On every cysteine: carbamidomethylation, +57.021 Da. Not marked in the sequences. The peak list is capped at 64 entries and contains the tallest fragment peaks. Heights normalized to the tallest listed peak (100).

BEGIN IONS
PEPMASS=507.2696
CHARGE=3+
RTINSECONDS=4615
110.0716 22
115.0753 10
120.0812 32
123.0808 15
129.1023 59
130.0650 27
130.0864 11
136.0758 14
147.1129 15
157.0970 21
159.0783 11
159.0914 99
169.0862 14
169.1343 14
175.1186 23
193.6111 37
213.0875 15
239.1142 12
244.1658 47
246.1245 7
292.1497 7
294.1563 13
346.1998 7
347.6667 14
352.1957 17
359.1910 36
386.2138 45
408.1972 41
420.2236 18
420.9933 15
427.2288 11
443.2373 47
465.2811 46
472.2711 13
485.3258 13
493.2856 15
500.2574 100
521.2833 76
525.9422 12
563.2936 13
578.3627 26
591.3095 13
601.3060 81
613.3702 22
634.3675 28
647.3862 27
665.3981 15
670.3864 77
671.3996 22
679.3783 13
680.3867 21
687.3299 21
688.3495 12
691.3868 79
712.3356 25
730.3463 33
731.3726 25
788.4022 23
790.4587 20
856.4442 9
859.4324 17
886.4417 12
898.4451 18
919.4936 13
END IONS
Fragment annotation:
mz,ion
175.1186,y1 +R
386.2138,y4 +PGG
193.6111,y4++
443.2373,y5 +G
500.2574,y6 +G
601.3060,y7 +T
730.3463,y8 +E
886.4417,y10 +GV
157.0970,b1 +[+43.0058]-L
294.1563,b2 +H
408.1972,b3 +N
521.2833,b4 +I
634.3675,b5 +L
691.3868,b6 +G
346.1998,b6++
790.4587,b7 +V
919.4936,b8 +E
292.1497,y7-H2O++
712.3356,y8-H2O
129.1023,a1
493.2856,a4
159.0783,int. TG
110.0716,immonium H
Peptide candidates:
#1 [+43.0058]-LHNILGVETGGPGGR, 0.99
Molecular formula: C64H106N22O21
Theoretical neutral mass: 1518.7903 Da
Precursor error: -2.2 ppm
Cleavages seen: 12 of 14
Observed mass: 1518.787 Da
Order not fixed by the main ion series: P12-G14

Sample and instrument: Sample source (organism): Homo sapiens. Digest: trypsin. The data were collected using HCD fragmentation.